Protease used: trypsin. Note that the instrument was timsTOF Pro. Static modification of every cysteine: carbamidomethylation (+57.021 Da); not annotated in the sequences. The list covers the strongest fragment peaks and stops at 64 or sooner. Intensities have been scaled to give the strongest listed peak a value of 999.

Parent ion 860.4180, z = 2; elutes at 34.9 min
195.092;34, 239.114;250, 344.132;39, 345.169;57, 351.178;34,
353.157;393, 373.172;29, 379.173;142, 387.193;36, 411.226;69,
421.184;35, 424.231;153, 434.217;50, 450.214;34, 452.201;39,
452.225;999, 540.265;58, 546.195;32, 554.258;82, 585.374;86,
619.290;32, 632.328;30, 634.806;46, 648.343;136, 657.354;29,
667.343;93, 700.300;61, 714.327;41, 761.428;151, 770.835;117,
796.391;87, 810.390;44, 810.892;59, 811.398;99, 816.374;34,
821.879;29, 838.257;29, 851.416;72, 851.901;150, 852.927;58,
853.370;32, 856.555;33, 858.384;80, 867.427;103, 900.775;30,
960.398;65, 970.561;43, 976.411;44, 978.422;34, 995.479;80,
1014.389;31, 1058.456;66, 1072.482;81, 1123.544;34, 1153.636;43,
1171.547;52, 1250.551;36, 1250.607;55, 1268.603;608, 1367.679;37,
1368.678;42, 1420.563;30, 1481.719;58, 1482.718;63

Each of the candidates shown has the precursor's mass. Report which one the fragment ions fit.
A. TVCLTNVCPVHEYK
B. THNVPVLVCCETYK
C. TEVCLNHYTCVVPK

Result: B, THNVPVLVCCETYK. Matches (b and y ions) = 0 for A, 14 for B and 0 for C.

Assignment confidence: 0.99
Labelled peaks:
* 239.114 = b2
* 351.178 = internal HNV
* 353.157 = b3
* 411.226 = y3
* 424.231 = a4
* 434.217 = b4-H2O
* 452.225 = b4
* 540.265 = y4
* 634.806 = y10^2
* 648.343 = b6
* 700.300 = y5
* 761.428 = b7
* 851.416 = prec-H2O^2
* 851.901 = prec-NH3^2
* 1072.482 = y8
* 1171.547 = y9
* 1250.607 = y10-H2O
* 1268.603 = y10
* 1367.679 = y11
* 1368.678 = y11+i
* 1481.719 = y12
* 1482.718 = y12+i